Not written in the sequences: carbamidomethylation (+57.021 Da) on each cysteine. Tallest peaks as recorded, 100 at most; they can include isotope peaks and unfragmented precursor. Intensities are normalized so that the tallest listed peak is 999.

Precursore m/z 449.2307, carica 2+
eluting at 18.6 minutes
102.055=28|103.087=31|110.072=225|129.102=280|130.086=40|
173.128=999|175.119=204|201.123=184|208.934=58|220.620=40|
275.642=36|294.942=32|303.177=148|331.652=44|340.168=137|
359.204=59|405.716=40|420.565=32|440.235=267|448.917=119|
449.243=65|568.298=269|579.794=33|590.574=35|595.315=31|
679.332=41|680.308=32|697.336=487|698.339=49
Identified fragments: 173.13 a2 | 697.34 y5 | 568.30 y4 | 440.24 y3 | 110.07 immonium H | 175.12 y1 | 201.12 b2 | 303.18 y2 | 340.17 y5-H2O 2+ | 698.34 y5 M+1 | 679.33 y5-H2O | 405.72 y6 2+ | 680.31 y5-NH3 | 102.06 immonium E
Proposed peptide: SLEQHQR
Probability: 99%
Lower-ranked matches: none close
Chemical formula: C36H60N14O13
Precursor error: +0.5 ppm
Share of listed intensity explained: 77%
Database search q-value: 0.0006
Source protein: Multimerin-2 (MMRN2, Q9H8L6)
Taxon: Homo sapiens
Observed mass: 896.447 Da
Order not shown by the fragments: none

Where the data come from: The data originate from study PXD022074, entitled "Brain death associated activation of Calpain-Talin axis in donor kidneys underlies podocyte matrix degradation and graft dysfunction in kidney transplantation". Biological source: Homo sapiens. The study asks whether proteolytic degradation of podocyte cytoskeletal proteins in kidneys donated after brain death relates to post-transplant graft dysfunction. Pooled donor kidney biopsies from suboptimal and good outcome groups were separated by SDS-PAGE, and gel lanes were cut into slices for protein topography and migration analysis (PROTOMAP). Each pool was run in two aliquot lanes. Digestion protease: trypsin. Which instrument? Q Exactive HF.